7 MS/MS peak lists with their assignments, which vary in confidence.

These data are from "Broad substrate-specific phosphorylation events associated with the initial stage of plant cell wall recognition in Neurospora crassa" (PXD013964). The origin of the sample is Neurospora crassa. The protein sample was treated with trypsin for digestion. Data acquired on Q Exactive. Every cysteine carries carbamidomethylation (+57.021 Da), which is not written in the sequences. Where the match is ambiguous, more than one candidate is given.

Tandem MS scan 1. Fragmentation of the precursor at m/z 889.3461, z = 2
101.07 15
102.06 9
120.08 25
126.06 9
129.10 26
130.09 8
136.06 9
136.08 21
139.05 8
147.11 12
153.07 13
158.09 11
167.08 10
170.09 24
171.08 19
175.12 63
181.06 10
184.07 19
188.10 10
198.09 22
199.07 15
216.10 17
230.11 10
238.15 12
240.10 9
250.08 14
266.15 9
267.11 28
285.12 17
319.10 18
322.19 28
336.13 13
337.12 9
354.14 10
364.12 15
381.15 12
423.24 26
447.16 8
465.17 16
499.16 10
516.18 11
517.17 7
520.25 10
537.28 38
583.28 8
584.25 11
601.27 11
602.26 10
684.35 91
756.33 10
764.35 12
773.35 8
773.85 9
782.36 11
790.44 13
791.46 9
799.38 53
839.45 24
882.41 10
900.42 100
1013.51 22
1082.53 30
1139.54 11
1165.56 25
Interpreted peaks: 101.07 = a1, 120.08 = F immonium, 158.09 = y1-NH3, 175.12 = y1, 188.10 = a2, 198.09 = b2-H2O, 199.07 = b2-NH3, 216.10 = b2, 285.12 = b3-H3PO4, 322.19 = y2, 423.24 = y3, 520.25 = y4-NH3, 537.28 = y4, 684.35 = y5, 782.36 = y6-NH3, 799.38 = y6, 882.41 = y7-H2O, 900.42 = y7, 1013.51 = y8, 1082.53 = y9-H3PO4
Hits:
* QSS(ph)NTS(ph)LTDFNTFR 0.65
* QSSNT(ph)S(ph)LTDFNTFR 0.30
These differ only in where the modification sits.

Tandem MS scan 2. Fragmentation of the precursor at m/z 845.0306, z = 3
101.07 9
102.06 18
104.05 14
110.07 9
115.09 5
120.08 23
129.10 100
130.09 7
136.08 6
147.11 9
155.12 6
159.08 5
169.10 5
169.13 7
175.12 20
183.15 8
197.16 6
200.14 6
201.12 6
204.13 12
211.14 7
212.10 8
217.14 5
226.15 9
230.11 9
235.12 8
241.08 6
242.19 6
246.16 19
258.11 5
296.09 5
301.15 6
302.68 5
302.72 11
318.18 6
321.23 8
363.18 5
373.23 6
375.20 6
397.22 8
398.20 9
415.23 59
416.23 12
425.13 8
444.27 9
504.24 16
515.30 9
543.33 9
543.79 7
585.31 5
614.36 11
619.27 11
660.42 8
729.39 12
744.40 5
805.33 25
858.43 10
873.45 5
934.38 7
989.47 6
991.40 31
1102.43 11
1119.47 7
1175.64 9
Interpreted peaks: 101.07 = Q immonium, 102.06 = E immonium, 110.07 = H immonium, 175.12 = y1, 226.15 = b2, 246.16 = y2, 321.23 = b3-H2O, 375.20 = y3, 504.24 = y4, 543.79 = b10-H3PO4++, 619.27 = y5, 660.42 = b6, 805.33 = y7, 934.38 = y8, 991.40 = y9, 1102.43 = y10-NH3
Hits:
* KPLLAHQNS(ph)DTEQGEGEDEEAR 0.95
* KPLLAHQNSDT(ph)EQGEGEDEEAR 0.05
These differ only in where the modification sits.
Calculated monoisotopic mass: 2532.0766 Da | Error: -2.6 ppm

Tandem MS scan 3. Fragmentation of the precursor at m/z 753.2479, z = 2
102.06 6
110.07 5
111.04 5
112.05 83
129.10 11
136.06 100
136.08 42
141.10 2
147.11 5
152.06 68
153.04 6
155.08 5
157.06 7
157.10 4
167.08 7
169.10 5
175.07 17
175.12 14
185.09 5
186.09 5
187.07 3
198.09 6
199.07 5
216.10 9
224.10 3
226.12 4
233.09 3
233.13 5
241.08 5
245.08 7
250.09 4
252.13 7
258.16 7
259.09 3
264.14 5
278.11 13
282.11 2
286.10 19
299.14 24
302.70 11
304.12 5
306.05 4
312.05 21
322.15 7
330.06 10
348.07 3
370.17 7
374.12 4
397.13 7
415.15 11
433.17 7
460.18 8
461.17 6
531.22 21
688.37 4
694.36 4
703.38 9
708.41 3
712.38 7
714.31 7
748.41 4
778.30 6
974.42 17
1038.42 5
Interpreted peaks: 102.06 = E immonium, 136.08 = Y immonium, 155.08 = a2, 175.07 = y2-H3PO4, 460.18 = b4, 531.22 = b5
Hits:
* (pyro)-QAYNAEADEEES(ph)S 0.60
* (pyro)-QAYNAEADEEESS(ph) 0.30
These differ only in where the modification sits.

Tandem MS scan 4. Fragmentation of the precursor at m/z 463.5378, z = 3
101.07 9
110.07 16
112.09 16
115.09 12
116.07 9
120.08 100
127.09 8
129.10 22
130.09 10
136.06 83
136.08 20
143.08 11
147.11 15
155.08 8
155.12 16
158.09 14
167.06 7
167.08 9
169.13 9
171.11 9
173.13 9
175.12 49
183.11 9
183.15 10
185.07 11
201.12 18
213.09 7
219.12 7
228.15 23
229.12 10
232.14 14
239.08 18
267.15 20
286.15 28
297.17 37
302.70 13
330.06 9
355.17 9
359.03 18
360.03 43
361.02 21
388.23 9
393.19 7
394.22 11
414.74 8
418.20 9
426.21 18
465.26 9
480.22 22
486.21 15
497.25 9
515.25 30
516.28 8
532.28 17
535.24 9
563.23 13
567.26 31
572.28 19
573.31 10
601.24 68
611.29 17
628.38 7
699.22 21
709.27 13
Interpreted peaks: 112.09 = R-NH3 immonium, 158.09 = y1-NH3, 175.12 = y1, 228.15 = b2, 297.17 = b3-H3PO4, 393.19 = y3, 426.21 = b4-H3PO4, 480.22 = y4, 497.25 = b5-H3PO4, 567.26 = y5, 611.29 = b6-H3PO4, 709.27 = b6
Hits:
* RAS(ph)EANISSSMR 0.99
Calculated monoisotopic mass: 1387.5915 Da | Error: +0.0 ppm

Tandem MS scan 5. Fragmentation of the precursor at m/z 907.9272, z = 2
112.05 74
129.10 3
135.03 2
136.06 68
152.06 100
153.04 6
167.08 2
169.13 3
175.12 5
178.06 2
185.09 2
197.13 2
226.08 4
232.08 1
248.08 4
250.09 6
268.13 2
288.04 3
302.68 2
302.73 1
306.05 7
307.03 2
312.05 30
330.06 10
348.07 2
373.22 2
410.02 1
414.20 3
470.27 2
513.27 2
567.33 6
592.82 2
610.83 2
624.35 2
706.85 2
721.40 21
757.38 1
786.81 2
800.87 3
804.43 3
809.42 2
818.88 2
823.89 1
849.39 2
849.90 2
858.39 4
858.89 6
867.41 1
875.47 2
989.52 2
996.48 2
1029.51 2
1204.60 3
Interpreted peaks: 169.13 = a2, 175.12 = y1, 197.13 = b2, 373.22 = y3, 470.27 = y4, 513.27 = b5, 567.33 = y5, 624.35 = y6, 721.40 = y7, 804.43 = y8-H3PO4, 849.39 = y16-H2O++, 858.39 = y16++, 858.89 = y16++ isotope, 875.47 = y9-H3PO4, 989.52 = y10-H3PO4, 996.48 = b10-H3PO4, 1204.60 = y12-H3PO4
Hits:
* VPSTQSQNAT(ph)PGPPPTR 0.99
Calculated monoisotopic mass: 1813.8360 Da | Error: +2.1 ppm

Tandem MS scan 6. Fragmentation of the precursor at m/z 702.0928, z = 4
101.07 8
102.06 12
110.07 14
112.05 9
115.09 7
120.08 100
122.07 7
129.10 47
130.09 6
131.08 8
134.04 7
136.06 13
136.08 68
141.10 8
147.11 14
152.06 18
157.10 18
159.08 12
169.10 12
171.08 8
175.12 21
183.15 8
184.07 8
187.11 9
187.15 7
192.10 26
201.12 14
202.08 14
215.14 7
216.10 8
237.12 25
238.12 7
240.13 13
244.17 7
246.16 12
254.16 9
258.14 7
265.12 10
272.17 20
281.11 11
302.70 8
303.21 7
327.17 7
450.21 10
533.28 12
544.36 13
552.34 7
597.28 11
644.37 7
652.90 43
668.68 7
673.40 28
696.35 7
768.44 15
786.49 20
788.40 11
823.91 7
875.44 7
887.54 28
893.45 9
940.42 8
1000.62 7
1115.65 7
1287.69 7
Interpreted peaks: 101.07 = Q immonium, 102.06 = E immonium, 129.10 = a2, 130.09 = y1-NH3, 147.11 = y1, 157.10 = b2, 240.13 = b3-H2O, 258.14 = b3, 303.21 = y2, 327.17 = b4-H2O, 544.36 = y4, 673.40 = y5, 786.49 = y6, 788.40 = y14++, 823.91 = y15++, 887.54 = y7, 893.45 = b9-H3PO4, 1000.62 = y8, 1115.65 = y9, 1287.69 = y11
Hits:
* VGTSPRPES(ph)PAASNSGDDLTIEQLRK 0.65
* VGTS(ph)PRPESPAASNSGDDLTIEQLRK 0.35
These differ only in where the modification sits.

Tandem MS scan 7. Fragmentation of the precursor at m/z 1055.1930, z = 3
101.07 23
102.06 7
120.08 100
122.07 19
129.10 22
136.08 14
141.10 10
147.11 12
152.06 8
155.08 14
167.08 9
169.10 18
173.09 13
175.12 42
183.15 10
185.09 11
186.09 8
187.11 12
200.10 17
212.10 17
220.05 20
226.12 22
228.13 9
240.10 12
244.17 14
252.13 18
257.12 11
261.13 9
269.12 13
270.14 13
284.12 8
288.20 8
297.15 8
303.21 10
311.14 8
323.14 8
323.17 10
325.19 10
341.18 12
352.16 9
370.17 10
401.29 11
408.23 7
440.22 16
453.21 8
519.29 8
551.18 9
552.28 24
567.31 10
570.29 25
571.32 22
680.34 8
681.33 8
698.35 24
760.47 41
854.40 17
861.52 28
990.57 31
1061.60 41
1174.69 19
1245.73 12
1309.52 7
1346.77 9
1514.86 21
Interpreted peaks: 101.07 = Q immonium, 102.06 = E immonium, 136.08 = Y immonium, 175.12 = y1, 186.09 = b2, 252.13 = internal PAT-H2O, 269.12 = b3-H2O, 270.14 = internal PAT, 288.20 = y2, 297.15 = internal QPA, 325.19 = internal VQP, 341.18 = internal PATA, 370.17 = b4-H2O, 401.29 = y3, 440.22 = internal PNLD, 570.29 = b6-H3PO4, 698.35 = b7-H3PO4, 760.47 = y6, 861.52 = y7, 990.57 = y8, 1061.60 = y9, 1174.69 = y10, 1245.73 = y11, 1346.77 = y12, 1514.86 = y14
Hits:
* ANTTT(ph)VQPNLDGTQQPATALAETPYVIIR 0.45
* ANT(ph)TTVQPNLDGTQQPATALAETPYVIIR 0.25
* ANTT(ph)TVQPNLDGTQQPATALAETPYVIIR 0.25
These differ only in where the modification sits.